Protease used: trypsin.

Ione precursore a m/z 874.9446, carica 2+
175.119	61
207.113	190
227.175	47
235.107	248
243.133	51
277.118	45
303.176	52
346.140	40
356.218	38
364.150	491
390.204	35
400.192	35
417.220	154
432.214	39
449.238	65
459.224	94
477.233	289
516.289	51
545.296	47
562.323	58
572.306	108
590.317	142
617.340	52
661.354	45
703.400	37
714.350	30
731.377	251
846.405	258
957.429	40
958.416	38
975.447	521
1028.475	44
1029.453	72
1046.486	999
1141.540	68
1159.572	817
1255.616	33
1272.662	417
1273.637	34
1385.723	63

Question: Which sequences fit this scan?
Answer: SFEILLAEDNTVNQR (firm)

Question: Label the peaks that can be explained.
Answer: y1 175.12 | y2 303.18 | y3 417.22 | y4 516.29 | y5 617.34 | y6 731.38 | y7 846.41 | y8 975.45 | y9 1046.49 | y10 1159.57 | y11 1272.66 | y12 1385.72 | b2 235.11 | b3 364.15 | b4 477.23 | b5 590.32 | b6 703.40 | y3-NH3 400.19 | y6-NH3 714.35 | y8-H2O 957.43 | y8-NH3 958.42 | y9-H2O 1028.48 | y9-NH3 1029.45 | y11-NH3 1255.62 | b3-H2O 346.14 | b4-H2O 459.22 | b5-H2O 572.31 | a2 207.11 | a4 449.24 | a5 562.32 | internal IL 227.18 | internal EI 243.13 | internal FE 277.12 | internal EIL 356.22 | internal FEI 390.20

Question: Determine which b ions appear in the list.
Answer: b2, b3, b4, b5 and b6.